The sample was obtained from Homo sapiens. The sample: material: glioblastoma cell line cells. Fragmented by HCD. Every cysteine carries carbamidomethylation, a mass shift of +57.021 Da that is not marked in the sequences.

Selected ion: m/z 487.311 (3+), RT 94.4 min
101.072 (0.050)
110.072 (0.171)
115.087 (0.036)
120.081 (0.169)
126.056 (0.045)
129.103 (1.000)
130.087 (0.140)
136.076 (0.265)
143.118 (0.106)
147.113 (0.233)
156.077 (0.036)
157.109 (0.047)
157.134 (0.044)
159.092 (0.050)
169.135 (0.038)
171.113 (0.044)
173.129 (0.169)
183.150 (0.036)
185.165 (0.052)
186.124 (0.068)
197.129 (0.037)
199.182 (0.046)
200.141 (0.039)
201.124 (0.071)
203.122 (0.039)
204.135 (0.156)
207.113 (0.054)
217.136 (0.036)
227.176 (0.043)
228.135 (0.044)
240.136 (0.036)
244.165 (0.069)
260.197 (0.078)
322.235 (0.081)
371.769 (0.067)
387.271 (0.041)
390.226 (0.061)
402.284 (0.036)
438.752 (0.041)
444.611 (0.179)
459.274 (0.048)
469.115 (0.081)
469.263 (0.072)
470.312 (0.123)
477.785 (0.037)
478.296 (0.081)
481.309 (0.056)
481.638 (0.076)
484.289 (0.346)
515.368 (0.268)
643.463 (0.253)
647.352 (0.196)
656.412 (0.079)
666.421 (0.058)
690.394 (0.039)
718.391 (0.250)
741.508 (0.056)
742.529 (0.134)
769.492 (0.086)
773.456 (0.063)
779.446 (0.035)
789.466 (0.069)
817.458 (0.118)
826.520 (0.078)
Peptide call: RVIDYAVKIRVK, confident, 99%
Modified residues: none
Theoretical neutral mass: 1458.9035 Da
Source protein: Electron transfer flavoprotein subunit beta (ETFB, P38117)
Species: Homo sapiens
Order taken from the database: R1-D4, R10-V11
Fragment matches: 147.113 -> y1 | 402.284 -> y3 | 515.368 -> y4 | 643.463 -> y5 | 322.235 -> y5++ | 742.529 -> y6 | 371.769 -> y6++ | 484.289 -> b4 | 647.352 -> b5 | 718.391 -> b6 | 817.458 -> b7 | 129.103 -> y1-H2O | 130.087 -> y1-NH3 | 690.394 -> a6 | 789.466 -> a7 | 481.309 -> precursor-H2O+++ | 481.638 -> precursor-NH3+++ | 136.076 -> imm(Y)